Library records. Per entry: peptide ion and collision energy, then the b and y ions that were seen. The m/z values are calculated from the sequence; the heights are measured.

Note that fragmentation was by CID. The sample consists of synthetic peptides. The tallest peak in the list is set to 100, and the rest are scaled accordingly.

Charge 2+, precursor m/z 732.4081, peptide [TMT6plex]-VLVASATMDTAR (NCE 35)
1135.578/100% (y(11)), 1117.612/93% (b(9)), 923.425/92% (y(9)), 347.204/78% (y(3))
541.391/68% (b(3)), 1022.494/66% (y(10)), 442.323/63% (b(2)), 699.460/60% (b(5))
329.239/58% (b(1)), 612.428/40% (b(4)), 852.388/38% (y(8)), 871.545/23% (b(7))
694.319/22% (y(6)), 765.356/17% (y(7)), 770.497/16% (b(6)), 1289.697/10% (b(11))
593.271/9% (y(5)), 1002.586/7% (b(8)), 1218.660/5% (b(10)), 462.231/4% (y(4))
246.156/2% (y(2))

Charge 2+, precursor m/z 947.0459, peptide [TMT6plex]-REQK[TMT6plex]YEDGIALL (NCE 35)
704.385/100% (b(7)++), 824.957/40% (b(10)++), 881.499/33% (b(11)++), 789.438/19% (b(9)++)
732.896/10% (b(8)++), 646.872/9% (b(6)++), 515.314/2% (b(2)), 1250.719/2% (y(9))
386.271/1% (b(1)), 643.372/1% (b(3)), 893.461/1% (y(8)), 1378.778/1% (y(10))
1407.763/1% (b(7))

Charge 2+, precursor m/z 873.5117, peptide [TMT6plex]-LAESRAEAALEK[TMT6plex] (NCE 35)
602.348/100% (y(9)++), 760.477/86% (y(5)), 376.276/64% (y(1)), 986.547/64% (b(7))
1370.748/60% (b(11)), 786.467/43% (b(5)), 685.878/40% (b(11)++), 543.334/34% (b(3))
960.556/34% (y(7)), 1203.689/34% (y(9)), 689.440/25% (y(4)), 618.402/24% (y(3))
505.318/23% (y(2)), 1128.621/21% (b(9)), 1241.705/21% (b(10)), 702.388/19% (y(11)++)
857.504/17% (b(6)), 1403.769/15% (y(11)), 1057.584/14% (b(8)), 414.291/13% (b(2))
343.254/12% (b(1)), 889.519/11% (y(6)), 621.356/10% (b(10)++), 558.832/8% (y(8)++)
630.366/7% (b(4)), 666.870/6% (y(10)++), 1116.657/6% (y(8)), 1332.732/5% (y(10))
529.296/4% (b(8)++), 564.814/3% (b(9)++), 445.263/1% (y(6)++)

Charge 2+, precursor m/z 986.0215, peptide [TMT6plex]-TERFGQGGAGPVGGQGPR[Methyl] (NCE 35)
756.395/100% (y(16)++), 1355.682/18% (y(15)), 948.510/17% (b(6)), 1208.613/17% (y(14))
891.958/16% (b(17)++), 567.299/15% (b(9)++), 460.260/13% (b(2)), 814.921/13% (b(15)++)
843.431/13% (b(16)++), 1023.533/12% (y(12)), 966.512/10% (y(11)), 820.451/9% (b(5))
838.453/8% (y(9)), 1133.590/8% (b(9)), 585.310/7% (y(6)), 909.490/7% (y(10))
1190.612/7% (b(10)), 616.362/6% (b(3)), 1386.733/6% (b(12)), 1500.776/6% (b(14))
1628.834/6% (b(15)), 1782.908/6% (b(17)), 781.432/5% (y(8)), 1685.856/5% (b(16))
693.870/4% (b(12)++), 722.381/4% (b(13)++), 750.891/4% (b(14)++), 1062.553/4% (b(8))
1443.754/4% (b(13)), 331.218/3% (b(1)), 595.809/3% (b(10)++), 1005.531/3% (b(7))
1151.592/3% (y(13)), 512.270/2% (y(12)++), 528.289/2% (y(5)), 644.336/2% (b(11)++)
684.379/2% (y(7)), 763.430/2% (b(4)), 343.209/1% (y(3)), 471.267/1% (y(4))
678.344/1% (y(15)++), 1511.783/1% (y(16))

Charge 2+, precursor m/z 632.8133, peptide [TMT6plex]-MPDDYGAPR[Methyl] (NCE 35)
577.309/100% (y(5)), 688.317/89% (b(4)), 904.416/62% (y(8)), 361.211/38% (b(1))
573.290/36% (b(3)), 692.336/32% (y(6)), 979.439/22% (b(7)), 908.402/5% (b(6))
1076.492/4% (b(8)), 286.187/3% (y(2)), 414.246/2% (y(4)), 807.363/2% (y(7))
851.381/2% (b(5)), 189.135/1% (y(1)), 452.712/1% (y(8)++)

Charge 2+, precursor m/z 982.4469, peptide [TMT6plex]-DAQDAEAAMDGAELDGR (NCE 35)
1247.541/100% (b(10)), 660.331/82% (y(6)), 1305.574/62% (y(13)), 1732.753/41% (b(15))
859.399/32% (b(6)), 1105.494/25% (y(11)), 930.437/21% (b(7)), 1001.474/18% (b(8))
416.234/15% (b(2)), 1619.697/15% (y(16)), 730.357/13% (b(5)), 345.197/12% (b(1))
1034.457/11% (y(10)), 1132.514/11% (b(9)), 1504.642/11% (b(13)), 1420.601/9% (y(14))
963.420/8% (y(9)), 460.251/7% (y(4)), 1234.537/7% (y(12)), 1375.600/6% (b(12))
1548.659/6% (y(15)), 832.380/5% (y(8)), 1304.563/5% (b(11)), 659.320/4% (b(4))
1617.726/4% (b(14)), 1789.775/4% (b(16)), 517.732/2% (y(10)++), 347.167/1% (y(3))
710.804/1% (y(14)++)

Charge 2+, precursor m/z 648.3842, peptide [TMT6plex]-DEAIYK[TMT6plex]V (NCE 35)
589.845/100% (b(6)++), 545.277/50% (b(3)), 638.407/49% (y(3)), 822.529/49% (y(5))
474.240/47% (b(2)), 345.197/37% (b(1)), 475.344/37% (y(2)), 951.571/34% (y(6))
658.361/31% (b(4)), 751.492/22% (y(4)), 821.424/21% (b(5)), 476.289/6% (y(6)++)
376.249/1% (y(4)++)

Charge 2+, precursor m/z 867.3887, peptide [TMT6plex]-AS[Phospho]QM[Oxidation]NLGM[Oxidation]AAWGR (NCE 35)
764.351/100% (y(7)), 489.257/62% (y(4)), 857.343/40% (b(5)), 1245.521/37% (b(9))
1266.572/29% (y(11)), 970.427/18% (b(6)), 560.294/15% (y(5)), 743.300/15% (b(4))
991.478/15% (y(9)), 418.220/14% (y(3)), 301.207/12% (b(1)), 877.435/12% (y(8))
1316.558/12% (b(10)), 1559.659/12% (b(12)), 707.329/10% (y(6)), 1138.513/10% (y(10))
468.206/8% (b(2)), 1027.448/8% (b(7)), 1174.484/8% (b(8)), 1502.637/8% (b(11))
717.289/6% (y(12)++), 382.679/3% (y(7)++), 596.264/3% (b(3)), 1433.570/3% (y(12))
633.790/2% (y(11)++)

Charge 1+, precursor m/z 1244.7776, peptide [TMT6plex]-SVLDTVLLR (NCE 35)
601.403/100% (y(5)), 957.582/85% (b(7)), 1070.666/64% (b(8)), 844.498/46% (b(6))
644.382/36% (b(4)), 745.429/22% (b(5)), 529.355/6% (b(3)), 416.271/5% (b(2))
716.430/5% (y(6)), 928.583/3% (y(8)), 500.355/2% (y(4)), 829.514/2% (y(7))
401.287/1% (y(3))

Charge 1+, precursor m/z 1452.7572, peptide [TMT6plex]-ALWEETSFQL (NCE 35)
1321.663/100% (b(9)), 858.456/41% (b(5)), 1046.536/40% (b(7)), 959.504/39% (b(6))
1193.604/33% (b(8)), 729.413/27% (b(4)), 600.371/12% (b(3)), 414.291/3% (b(2))
1039.473/2% (y(8))

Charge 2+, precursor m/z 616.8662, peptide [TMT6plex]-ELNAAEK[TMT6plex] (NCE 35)
647.393/100% (y(4)), 359.213/96% (b(1)), 874.520/90% (y(6)), 586.340/87% (b(3))
376.276/80% (y(1)), 761.435/79% (y(5)), 576.355/71% (y(3)), 857.457/69% (b(6))
472.297/56% (b(2)), 657.377/47% (b(4)), 728.414/43% (b(5)), 505.318/38% (y(2))
437.763/1% (y(6)++)